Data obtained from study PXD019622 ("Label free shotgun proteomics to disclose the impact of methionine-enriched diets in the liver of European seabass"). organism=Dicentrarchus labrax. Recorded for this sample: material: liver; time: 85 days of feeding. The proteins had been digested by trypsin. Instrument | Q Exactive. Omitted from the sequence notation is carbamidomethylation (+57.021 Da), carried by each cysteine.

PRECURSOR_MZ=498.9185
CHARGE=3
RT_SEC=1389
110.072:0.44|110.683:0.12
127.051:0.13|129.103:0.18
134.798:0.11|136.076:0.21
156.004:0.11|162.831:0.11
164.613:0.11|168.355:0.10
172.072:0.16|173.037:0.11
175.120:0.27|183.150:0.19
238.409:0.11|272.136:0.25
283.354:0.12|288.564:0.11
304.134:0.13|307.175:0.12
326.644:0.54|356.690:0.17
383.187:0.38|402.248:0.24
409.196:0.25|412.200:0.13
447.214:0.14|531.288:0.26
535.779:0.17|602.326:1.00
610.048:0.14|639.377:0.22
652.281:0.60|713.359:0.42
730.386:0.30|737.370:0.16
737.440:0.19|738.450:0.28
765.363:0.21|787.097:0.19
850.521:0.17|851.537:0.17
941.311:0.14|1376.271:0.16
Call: RDHENLQAELNR
Probability: 0.99
Mods: none
Chemical formula: C60H99N23O22
Matched intensity: 57%
Protein: Kinesin-like protein (LOC127361604, A0A8C4HC18)
Residues: 463-474
Measured neutral mass: 1493.734 Da
Order taken from the database: R1-D2, E4-N5, L10-N11
Ions assigned:
110.07,imm. H
175.12,y(1)
272.14,b(2)
326.64,b(5)++
356.69,y(6)-H2O++
383.19,b(6)++
402.25,y(3)
409.20,b(3)
447.21,b(7)++
531.29,y(4)
602.33,y(5)
652.28,b(5)
713.36,y(6)-NH3
730.39,y(6)
737.37,a(6)
765.36,b(6)